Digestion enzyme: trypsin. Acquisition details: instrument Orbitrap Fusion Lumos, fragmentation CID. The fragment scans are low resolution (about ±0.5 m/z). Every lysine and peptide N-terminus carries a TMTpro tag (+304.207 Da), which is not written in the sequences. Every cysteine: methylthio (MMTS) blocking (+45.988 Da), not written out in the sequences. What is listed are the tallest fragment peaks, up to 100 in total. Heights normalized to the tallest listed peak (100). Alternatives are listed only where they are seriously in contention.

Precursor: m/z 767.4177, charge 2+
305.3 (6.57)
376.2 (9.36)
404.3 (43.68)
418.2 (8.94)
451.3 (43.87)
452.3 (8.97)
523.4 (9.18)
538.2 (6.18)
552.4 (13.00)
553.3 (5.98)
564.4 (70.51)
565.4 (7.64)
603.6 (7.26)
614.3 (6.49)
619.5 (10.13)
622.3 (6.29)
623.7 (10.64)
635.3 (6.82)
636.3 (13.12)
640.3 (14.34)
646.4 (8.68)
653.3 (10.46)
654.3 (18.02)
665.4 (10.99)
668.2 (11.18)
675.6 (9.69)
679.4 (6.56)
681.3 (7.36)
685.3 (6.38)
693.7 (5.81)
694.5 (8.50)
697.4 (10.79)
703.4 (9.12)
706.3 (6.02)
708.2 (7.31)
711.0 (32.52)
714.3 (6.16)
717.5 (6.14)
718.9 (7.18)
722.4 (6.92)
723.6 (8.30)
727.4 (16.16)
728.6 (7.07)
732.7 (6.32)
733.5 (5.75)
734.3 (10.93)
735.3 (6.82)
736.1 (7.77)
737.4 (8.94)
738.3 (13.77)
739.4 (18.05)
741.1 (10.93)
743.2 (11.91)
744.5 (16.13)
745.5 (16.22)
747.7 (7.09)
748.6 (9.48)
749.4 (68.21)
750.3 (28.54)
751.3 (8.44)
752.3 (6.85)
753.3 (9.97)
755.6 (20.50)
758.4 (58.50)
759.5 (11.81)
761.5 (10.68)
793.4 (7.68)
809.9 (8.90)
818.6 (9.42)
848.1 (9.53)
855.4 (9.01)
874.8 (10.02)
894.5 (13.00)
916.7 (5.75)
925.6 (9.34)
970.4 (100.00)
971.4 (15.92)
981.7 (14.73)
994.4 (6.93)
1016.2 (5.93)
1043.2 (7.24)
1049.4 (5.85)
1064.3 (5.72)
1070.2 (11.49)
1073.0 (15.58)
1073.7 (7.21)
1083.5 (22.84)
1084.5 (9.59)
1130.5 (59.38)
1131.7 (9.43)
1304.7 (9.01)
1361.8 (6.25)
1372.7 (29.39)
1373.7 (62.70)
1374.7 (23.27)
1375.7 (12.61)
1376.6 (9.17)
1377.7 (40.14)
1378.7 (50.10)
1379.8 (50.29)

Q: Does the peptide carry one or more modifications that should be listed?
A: No reportable modification.

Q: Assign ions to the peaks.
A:
| m/z | ion |
|---|---|
| 376.2 | a1 |
| 404.3 | b1 |
| 451.3 | y1 |
| 452.3 | y1 isotope |
| 564.4 | y2 |
| 565.4 | y2 isotope |
| 622.3 | b3-H2O |
| 640.3 | b3 |
| 679.4 | y3 |
| 758.4 | precursor-H2O++ |
| 793.4 | y4 |
| 855.4 | b5 |
| 894.5 | y5 |
| 970.4 | b6 |
| 971.4 | b6 isotope |
| 981.7 | y6 |
| 1083.5 | b7 |
| 1084.5 | b7 isotope |
| 1130.5 | y7 |

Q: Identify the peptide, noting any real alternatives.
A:
#1 VCSTNDLK (0.99)

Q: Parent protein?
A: Poly [ADP-ribose] polymerase 1 (PARP1, P09874), residues 255 to 262.